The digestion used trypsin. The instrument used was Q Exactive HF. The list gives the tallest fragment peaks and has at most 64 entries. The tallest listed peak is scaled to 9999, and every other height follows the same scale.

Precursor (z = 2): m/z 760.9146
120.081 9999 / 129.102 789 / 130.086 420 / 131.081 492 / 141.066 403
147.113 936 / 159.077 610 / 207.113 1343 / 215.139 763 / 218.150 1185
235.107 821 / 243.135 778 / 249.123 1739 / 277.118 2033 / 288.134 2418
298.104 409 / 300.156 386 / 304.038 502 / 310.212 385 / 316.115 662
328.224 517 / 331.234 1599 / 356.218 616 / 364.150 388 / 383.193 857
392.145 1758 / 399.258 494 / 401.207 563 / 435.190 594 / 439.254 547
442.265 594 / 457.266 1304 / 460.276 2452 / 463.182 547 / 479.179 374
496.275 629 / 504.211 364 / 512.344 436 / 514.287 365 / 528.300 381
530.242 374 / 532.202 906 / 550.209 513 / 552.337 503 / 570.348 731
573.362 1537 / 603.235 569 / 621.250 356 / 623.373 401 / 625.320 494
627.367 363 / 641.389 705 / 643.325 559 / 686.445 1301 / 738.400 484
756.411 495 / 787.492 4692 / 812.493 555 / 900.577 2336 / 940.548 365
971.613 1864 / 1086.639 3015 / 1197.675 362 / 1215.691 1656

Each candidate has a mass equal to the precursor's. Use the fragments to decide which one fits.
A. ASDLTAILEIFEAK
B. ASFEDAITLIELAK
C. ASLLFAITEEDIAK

B
b and y ions matched: 3 for A, 15 for B and 4 for C.

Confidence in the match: near certain
Annotation: immonium F at 120.081 | y7 at 787.492 | y10 at 1086.639 | y4 at 460.276 | b3-H2O at 288.134 | y8 at 900.577 | internal-FE at 277.118 | y9 at 971.613 | internal-FED at 392.145 | internal-FE-CO at 249.123 | y11 at 1215.691 | y3 at 331.234 | y5 at 573.362 | internal-SF-CO at 207.113 | internal-TLIE at 457.266 | y6 at 686.445 | y2 at 218.150 | y1 at 147.113 | b5-H2O at 532.202 | internal-SF at 235.107 | y1-H2O at 129.102 | internal-IE at 243.135 | internal-IT at 215.139 | internal-EDA at 316.115 | internal-LIE at 356.218 | b2 at 159.077 | b4 at 435.190 | y4-H2O at 442.265 | b6-H2O at 603.235 | internal-FEDA at 463.182 | internal-ITL at 328.224 | b5 at 550.209 | internal-AITL at 399.258 | a2 at 131.081 | y1-NH3 at 130.086 | internal-EDA-H2O at 298.104 | b2-H2O at 141.066 | internal-SFE at 364.150 | internal-DAI at 300.156 | internal-ITL-H2O at 310.212 | internal-SFED at 479.179 | y11-H2O at 1197.675 | b6 at 621.250